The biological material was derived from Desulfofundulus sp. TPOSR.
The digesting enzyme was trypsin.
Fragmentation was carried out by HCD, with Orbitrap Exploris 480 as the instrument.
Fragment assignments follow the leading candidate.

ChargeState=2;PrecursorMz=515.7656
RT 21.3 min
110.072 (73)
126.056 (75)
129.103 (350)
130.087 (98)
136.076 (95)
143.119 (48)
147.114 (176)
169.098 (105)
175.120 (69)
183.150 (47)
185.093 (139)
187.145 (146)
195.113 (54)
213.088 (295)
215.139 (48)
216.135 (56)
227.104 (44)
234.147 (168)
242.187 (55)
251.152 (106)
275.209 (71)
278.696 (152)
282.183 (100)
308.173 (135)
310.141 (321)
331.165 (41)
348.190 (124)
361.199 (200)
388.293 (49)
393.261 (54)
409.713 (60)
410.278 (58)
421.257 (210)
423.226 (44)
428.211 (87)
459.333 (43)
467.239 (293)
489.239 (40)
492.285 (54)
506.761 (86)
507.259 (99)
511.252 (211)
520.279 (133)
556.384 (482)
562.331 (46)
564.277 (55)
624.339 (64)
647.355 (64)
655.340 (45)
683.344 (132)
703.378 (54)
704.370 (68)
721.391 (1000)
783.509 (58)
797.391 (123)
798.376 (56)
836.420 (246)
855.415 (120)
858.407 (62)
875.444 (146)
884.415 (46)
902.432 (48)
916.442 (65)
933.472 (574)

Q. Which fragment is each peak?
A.
147.114	y1+ +K
234.147	y2+ +S
348.190	y3+ +N
511.252	y4+ +Y
624.339	y5+ +I
721.391	y6+ +P
361.199	y6++
836.420	y7+ +D
933.472	y8+ +P
467.239	y8++
195.113	b2+ +PP
310.141	b3+ +D
520.279	b5+ +PI
683.344	b6+ +Y
797.391	b7+ +N
884.415	b8+ +S
129.103	y1-H2O+
130.087	y1-NH3+
216.135	y2-H2O+
331.165	y3-NH3+
703.378	y6-H2O+
704.370	y6-NH3+
916.442	y8-NH3+
492.285	a5+
506.761	p-H2O++
185.093	int. PD-CO
213.088	int. PD
423.226	int. PDPI
489.239	int. DPIY
136.076	imm. Y
507.259	p-H2O++ isotope

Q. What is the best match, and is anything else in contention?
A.
#1 PPDPIYNSK, 0.99